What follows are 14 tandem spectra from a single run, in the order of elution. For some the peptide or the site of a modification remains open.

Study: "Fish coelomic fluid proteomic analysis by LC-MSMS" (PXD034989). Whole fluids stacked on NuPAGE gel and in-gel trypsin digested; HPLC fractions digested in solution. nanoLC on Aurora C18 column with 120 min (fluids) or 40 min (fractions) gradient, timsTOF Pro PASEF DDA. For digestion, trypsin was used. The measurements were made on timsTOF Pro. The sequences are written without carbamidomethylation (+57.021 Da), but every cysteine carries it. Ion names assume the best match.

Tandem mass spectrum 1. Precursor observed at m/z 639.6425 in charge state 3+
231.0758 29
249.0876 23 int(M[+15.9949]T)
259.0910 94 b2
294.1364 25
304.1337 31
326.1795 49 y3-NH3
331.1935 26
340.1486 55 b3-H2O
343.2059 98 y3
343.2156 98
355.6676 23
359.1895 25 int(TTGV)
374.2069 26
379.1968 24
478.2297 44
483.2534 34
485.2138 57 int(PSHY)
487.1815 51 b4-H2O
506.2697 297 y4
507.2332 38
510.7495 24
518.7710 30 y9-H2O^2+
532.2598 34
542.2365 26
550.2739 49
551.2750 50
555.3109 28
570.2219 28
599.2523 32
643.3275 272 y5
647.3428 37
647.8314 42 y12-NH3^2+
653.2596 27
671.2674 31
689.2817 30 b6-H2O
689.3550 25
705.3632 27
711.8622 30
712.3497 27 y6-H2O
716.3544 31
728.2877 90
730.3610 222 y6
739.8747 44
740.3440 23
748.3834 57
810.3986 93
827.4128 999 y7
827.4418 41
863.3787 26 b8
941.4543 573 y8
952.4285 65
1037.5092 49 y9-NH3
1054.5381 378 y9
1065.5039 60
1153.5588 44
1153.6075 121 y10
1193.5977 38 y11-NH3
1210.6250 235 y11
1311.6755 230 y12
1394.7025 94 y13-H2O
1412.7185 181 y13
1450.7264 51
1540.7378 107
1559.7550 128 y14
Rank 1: EEVM[+15.9949]TTGVLNPSHYPAR
Certainty: confident, 99%
Precursor error: -2.2 ppm

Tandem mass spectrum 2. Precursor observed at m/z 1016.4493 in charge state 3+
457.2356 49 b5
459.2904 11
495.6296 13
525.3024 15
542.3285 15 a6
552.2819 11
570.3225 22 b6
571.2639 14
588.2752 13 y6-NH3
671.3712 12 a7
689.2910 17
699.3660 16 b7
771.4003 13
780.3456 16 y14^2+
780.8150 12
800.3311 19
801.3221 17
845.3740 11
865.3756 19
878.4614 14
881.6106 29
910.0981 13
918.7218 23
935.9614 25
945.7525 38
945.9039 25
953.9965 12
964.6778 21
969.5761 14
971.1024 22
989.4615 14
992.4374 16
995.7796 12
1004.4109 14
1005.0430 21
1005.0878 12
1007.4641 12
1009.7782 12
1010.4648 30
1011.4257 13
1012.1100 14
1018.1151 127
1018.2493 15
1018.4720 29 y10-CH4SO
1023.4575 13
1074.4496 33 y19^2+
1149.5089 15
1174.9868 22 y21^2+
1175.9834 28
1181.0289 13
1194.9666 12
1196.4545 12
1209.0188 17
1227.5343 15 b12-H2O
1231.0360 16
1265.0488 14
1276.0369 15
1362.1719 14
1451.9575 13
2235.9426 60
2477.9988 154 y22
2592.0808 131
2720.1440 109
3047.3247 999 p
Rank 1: SGALQIENSEESDQGKYECVAM[+15.9949]NSAGTR
Certainty: possible, 60%

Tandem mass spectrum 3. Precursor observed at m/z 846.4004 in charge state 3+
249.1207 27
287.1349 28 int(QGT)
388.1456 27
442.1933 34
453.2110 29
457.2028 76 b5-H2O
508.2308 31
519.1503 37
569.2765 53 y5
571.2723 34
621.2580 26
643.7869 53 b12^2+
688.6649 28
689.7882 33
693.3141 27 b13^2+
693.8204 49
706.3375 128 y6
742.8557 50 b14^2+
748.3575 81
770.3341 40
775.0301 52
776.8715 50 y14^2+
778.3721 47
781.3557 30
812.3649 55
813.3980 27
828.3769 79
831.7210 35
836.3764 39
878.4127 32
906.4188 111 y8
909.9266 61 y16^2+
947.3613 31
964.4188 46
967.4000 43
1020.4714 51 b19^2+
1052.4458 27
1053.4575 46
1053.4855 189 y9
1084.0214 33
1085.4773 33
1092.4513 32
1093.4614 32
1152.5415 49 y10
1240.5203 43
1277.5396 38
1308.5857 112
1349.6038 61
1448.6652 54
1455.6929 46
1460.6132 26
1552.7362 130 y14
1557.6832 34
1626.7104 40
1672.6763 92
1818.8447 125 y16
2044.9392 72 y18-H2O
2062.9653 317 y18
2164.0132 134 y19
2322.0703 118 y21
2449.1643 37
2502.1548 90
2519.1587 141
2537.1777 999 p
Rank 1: SQGTTPFHETAEVVFEAHAEGHR
Certainty: confident, 99%
Precursor error: +2.5 ppm

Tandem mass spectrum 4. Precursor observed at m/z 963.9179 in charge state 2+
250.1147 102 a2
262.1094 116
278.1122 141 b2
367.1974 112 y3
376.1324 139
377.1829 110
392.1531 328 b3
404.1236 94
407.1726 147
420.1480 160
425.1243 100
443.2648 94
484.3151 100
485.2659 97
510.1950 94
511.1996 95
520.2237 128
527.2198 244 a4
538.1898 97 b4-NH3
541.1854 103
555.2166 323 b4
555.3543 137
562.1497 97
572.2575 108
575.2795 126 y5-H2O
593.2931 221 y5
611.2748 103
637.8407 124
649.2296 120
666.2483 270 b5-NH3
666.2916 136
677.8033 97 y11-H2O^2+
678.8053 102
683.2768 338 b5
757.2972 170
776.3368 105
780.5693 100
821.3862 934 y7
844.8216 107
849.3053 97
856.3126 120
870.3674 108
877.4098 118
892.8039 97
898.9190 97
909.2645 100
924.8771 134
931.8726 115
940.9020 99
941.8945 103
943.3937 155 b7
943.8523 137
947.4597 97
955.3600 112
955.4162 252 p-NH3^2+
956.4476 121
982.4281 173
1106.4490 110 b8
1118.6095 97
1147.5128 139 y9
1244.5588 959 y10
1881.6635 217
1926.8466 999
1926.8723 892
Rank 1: YNNYQPYYPMPEYGK
Certainty: confident, 99%
Precursor error: -4.2 ppm

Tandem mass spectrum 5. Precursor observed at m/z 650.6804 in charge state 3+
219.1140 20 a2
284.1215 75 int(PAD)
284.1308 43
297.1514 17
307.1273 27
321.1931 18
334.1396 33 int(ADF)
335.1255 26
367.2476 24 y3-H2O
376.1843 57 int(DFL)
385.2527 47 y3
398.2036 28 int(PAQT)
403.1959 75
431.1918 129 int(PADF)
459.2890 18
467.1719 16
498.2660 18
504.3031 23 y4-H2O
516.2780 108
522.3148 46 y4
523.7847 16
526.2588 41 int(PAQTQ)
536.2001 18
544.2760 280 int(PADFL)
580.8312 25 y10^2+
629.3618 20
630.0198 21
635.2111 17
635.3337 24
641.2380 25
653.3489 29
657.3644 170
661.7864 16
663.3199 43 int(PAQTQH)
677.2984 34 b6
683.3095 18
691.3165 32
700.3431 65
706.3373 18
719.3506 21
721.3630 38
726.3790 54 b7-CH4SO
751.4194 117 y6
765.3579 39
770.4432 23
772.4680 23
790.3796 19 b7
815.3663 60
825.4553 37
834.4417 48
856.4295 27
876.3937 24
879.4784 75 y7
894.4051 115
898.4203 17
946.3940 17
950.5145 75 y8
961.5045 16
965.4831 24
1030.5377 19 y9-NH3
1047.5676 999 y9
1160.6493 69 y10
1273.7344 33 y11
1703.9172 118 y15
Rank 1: M[+15.9949]VPADFLIPAQTQHPIR
Certainty: confident, 99%
Precursor error: +0.0 ppm

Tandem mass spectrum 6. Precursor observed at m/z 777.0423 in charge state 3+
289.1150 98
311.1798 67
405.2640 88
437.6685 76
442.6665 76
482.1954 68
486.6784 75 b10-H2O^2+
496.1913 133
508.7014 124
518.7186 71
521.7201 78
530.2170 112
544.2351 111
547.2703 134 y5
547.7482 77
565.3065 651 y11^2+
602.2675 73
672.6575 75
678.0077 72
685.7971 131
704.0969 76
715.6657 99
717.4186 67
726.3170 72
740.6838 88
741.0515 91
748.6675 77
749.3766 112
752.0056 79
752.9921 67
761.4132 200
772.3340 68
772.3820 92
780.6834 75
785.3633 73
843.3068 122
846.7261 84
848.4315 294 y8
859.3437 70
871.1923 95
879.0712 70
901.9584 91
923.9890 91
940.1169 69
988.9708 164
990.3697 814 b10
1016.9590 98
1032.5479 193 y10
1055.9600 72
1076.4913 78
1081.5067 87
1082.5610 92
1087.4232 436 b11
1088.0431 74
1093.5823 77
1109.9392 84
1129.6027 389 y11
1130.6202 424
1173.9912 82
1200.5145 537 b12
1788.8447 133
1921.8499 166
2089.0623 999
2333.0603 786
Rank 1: FGACSHSDGAPIPALSTLAEEAK
Certainty: probable, 90%
Precursor error: -0.2 ppm

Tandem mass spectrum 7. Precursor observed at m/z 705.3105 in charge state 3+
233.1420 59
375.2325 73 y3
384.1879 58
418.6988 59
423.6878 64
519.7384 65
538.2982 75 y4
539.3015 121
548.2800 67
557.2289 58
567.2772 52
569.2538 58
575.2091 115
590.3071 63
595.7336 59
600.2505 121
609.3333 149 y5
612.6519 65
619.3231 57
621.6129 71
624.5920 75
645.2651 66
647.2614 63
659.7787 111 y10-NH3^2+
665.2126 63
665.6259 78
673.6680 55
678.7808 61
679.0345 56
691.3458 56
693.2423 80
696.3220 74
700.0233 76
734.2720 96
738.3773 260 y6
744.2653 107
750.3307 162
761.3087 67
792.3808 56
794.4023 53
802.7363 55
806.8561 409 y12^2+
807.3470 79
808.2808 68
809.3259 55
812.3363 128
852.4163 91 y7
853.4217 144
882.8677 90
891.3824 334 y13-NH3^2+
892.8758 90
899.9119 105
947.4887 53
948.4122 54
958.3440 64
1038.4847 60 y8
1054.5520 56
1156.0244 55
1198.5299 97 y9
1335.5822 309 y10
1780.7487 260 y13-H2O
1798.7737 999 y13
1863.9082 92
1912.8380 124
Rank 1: DSIWNYHCWNEAYLSR
Certainty: confident, 99%
Precursor error: -0.7 ppm

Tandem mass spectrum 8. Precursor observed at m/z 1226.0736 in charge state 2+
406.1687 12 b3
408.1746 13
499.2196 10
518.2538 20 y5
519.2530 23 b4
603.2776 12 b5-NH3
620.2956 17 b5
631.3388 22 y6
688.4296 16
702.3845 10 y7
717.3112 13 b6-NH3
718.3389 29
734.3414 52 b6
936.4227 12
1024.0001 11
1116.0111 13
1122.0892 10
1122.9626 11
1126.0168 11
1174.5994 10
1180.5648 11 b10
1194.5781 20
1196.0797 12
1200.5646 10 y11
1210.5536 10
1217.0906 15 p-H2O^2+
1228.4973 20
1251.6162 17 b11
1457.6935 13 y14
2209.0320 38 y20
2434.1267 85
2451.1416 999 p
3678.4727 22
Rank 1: NQYLTNPYSVAM[+15.9949]TSYALANEGK
Certainty: confident, 99%
Precursor error: -4.0 ppm

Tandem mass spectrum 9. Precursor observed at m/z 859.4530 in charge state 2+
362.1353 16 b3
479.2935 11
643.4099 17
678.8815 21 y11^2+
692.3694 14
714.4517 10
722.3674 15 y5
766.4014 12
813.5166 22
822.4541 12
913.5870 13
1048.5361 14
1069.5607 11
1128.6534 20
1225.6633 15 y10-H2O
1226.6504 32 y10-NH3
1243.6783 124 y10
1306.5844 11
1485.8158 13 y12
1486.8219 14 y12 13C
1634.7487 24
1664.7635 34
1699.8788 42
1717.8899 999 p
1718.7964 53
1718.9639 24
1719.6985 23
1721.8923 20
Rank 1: TMELPPTILEDFRR
Certainty: probable, 90%
Precursor error: +2.7 ppm

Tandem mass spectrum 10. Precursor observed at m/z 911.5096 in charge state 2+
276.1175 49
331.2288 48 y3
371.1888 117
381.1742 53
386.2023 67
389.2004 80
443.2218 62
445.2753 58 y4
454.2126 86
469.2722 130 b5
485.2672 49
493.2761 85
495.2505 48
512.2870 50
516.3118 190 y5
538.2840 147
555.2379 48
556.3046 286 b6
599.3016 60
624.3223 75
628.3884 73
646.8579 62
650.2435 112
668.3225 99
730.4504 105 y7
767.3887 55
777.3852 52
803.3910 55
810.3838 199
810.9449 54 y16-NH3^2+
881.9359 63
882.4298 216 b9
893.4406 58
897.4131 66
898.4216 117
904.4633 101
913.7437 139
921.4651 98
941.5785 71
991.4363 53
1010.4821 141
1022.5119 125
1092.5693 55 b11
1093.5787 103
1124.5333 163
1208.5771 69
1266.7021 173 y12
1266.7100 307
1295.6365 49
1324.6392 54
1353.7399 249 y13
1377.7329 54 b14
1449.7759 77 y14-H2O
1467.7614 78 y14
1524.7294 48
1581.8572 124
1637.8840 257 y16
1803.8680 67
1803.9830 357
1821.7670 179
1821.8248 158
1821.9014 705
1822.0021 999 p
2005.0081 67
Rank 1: ALGLNSPNDPITLANIAK
Certainty: confident, 99%
Precursor error: +2.8 ppm

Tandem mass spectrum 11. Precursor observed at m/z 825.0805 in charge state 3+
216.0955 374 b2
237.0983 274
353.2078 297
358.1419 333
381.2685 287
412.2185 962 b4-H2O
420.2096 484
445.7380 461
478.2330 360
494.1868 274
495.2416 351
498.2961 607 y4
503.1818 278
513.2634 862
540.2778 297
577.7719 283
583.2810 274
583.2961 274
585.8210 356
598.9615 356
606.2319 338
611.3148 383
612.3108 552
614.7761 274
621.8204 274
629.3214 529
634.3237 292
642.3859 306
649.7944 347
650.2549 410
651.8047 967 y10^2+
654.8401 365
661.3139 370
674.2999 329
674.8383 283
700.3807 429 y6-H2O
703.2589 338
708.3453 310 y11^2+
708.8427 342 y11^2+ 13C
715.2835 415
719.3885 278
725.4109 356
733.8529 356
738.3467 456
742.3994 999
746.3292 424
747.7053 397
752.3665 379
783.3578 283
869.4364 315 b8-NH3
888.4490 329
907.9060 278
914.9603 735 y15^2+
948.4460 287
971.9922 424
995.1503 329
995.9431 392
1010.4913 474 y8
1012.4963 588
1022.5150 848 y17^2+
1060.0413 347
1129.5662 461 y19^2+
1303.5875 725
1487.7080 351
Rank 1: NTTLSQQLTAIYEEYGYHITK
Certainty: probable, 90%
Precursor error: +1.0 ppm

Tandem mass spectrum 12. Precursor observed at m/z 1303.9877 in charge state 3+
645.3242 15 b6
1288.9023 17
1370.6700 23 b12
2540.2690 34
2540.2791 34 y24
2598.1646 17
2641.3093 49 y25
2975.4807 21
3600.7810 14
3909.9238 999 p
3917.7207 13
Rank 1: ALEMSLQYSFVTPLTSM[+15.9949]VVTKPETDEGPEGPLIADK
Certainty: possible, 60%

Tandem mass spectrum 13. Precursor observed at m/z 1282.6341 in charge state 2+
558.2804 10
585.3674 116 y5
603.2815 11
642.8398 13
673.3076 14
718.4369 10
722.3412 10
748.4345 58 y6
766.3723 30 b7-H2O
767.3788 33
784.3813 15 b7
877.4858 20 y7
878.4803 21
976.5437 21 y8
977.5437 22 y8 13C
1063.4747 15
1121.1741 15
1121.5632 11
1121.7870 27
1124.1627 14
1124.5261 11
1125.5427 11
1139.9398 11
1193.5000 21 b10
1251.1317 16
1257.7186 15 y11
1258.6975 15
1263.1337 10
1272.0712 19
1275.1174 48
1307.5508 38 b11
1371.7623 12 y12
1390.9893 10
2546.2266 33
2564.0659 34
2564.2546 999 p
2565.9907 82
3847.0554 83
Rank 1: TTYFGTIMMM[+15.9949]NPALVEYPISLR
Certainty: unlikely, 30%
Also possible: TTYFGTIMM[+15.9949]MNPALVEYPISLR - unlikely, 30%; TTYFGTIM[+15.9949]MMNPALVEYPISLR - unlikely, 25%
The peaks do not settle the modification site.

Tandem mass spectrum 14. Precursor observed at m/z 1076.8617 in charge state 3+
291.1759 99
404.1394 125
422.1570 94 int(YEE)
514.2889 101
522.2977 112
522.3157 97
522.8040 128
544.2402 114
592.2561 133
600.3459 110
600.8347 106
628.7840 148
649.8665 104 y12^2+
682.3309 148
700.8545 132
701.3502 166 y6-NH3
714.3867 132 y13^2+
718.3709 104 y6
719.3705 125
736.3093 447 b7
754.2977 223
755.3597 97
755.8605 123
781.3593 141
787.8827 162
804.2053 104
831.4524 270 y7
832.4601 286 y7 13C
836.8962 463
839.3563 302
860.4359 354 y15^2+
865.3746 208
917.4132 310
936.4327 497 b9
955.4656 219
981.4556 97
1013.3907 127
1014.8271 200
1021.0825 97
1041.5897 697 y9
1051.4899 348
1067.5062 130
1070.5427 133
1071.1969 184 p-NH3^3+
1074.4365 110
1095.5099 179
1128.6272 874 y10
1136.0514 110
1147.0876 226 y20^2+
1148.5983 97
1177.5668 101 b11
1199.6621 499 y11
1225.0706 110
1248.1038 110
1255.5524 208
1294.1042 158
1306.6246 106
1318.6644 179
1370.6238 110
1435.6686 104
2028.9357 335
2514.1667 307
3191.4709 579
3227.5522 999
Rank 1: IYEGSDATVQLQGFYEEVASPLLSEVDLR
Certainty: probable, 90%
Precursor error: -7.5 ppm